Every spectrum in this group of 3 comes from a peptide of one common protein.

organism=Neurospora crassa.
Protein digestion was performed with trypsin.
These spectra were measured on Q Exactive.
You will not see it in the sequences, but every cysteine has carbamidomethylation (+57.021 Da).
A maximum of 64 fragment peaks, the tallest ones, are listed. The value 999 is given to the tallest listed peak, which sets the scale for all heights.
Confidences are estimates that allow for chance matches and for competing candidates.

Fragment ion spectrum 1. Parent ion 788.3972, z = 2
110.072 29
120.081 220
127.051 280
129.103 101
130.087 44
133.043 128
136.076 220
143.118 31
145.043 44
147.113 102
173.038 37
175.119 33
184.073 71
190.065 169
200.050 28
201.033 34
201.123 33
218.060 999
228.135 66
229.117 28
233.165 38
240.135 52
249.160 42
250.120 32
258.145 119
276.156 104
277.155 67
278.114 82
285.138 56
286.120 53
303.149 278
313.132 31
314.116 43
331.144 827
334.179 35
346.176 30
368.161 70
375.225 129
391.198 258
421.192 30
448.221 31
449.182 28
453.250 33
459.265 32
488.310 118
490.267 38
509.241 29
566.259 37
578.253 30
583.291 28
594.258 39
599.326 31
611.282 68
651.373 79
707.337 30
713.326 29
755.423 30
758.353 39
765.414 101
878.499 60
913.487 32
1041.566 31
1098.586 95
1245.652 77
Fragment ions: 147.113 is y1 +K; 276.156 is y2 +E; 375.225 is y3 +V; 488.310 is y4 +L; 651.373 is y5 +Y; 765.414 is y6 +N; 878.499 is y7 +I; 1041.566 is y8 +Y; 1098.586 is y9 +G; 1245.652 is y10 +F; 218.060 is b2 +CG; 331.144 is b3 +I; 129.103 is y1-H2O; 130.087 is y1-NH3; 258.145 is y2-H2O; 200.050 is b2-H2O; 313.132 is b3-H2O; 133.043 is a1; 190.065 is a2; 303.149 is a3; 201.123 is int. VE-CO; 228.135 is int. IN; 229.117 is int. VE; 249.160 is int. YI-CO; 250.120 is int. NY-CO; 277.155 is int. YI; 278.114 is int. NY; 334.179 is int. GYI; 368.161 is int. FGY; 391.198 is int. YIN; 448.221 is int. GYIN; 490.267 is int. NYLV; 120.081 is imm. F; 136.076 is imm. Y
Best candidate: CGIFGYINYLVEK - 99%

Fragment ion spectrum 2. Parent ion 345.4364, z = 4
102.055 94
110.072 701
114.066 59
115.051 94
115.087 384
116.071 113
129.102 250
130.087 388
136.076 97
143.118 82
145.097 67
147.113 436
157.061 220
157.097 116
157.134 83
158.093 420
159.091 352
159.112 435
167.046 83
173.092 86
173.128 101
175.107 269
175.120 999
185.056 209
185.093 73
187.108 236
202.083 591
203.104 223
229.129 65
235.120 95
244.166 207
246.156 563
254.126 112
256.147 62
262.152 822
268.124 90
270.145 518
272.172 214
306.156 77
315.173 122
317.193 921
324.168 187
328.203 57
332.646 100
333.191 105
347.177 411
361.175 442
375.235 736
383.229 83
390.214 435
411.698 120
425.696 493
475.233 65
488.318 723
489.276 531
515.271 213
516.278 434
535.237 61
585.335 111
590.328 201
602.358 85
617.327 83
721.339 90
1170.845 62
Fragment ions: 175.120 is y1 +R; 246.156 is y2 +A; 317.193 is y3 +A; 187.108 is b2 +SV; 324.168 is b3 +H; 721.339 is b6 +YPH; 361.175 is b6^2+; 425.696 is b7^2+ +E; 475.233 is b8^2+ +V; 158.093 is y1-NH3; 229.129 is y2-NH3; 306.156 is b3-H2O; 159.112 is a2; 102.055 is imm. E; 110.072 is imm. H; 136.076 is imm. Y
Best candidate: SVHYPHEVIAAR - 99%

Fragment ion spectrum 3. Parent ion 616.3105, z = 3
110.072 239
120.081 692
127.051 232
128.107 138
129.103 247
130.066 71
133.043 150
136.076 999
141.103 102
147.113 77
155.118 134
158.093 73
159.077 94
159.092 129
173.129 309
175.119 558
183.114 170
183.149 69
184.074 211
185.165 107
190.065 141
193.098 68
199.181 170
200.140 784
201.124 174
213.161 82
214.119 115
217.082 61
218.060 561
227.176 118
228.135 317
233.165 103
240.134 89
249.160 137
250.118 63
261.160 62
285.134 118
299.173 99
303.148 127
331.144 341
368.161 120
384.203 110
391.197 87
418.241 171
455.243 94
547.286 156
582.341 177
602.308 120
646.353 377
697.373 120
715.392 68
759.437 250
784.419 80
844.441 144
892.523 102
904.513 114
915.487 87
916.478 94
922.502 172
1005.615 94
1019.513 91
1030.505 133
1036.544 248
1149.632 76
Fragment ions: 175.119 is y1 +R; 418.241 is y3 +KD; 547.286 is y4 +E; 646.353 is y5 +V; 759.437 is y6 +L; 922.502 is y7 +Y; 1036.544 is y8 +N; 1149.632 is y9 +I; 218.060 is b2 +CG; 331.144 is b3 +I; 158.093 is y1-NH3; 1019.513 is y8-NH3; 133.043 is a1; 190.065 is a2; 303.148 is a3; 185.165 is int. LV-CO; 200.140 is int. IN-CO; 213.161 is int. LV; 228.135 is int. IN; 233.165 is int. IF-CO; 261.160 is int. IF; 368.161 is int. FGY; 391.197 is int. YIN; 120.081 is imm. F; 136.076 is imm. Y
Best candidate: CGIFGYINYLVEKDR - 99%

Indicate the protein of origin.
glutamine--fructose-6-phosphate transaminase (isomerizing) (gfa1, Q7S0B7).

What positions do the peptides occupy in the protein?
CGIFGYINYLVEK (2-14), CGIFGYINYLVEKDR (2-16), SVHYPHEVIAAR (181-192).

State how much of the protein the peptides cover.
27 of 700 residues; coverage 4%.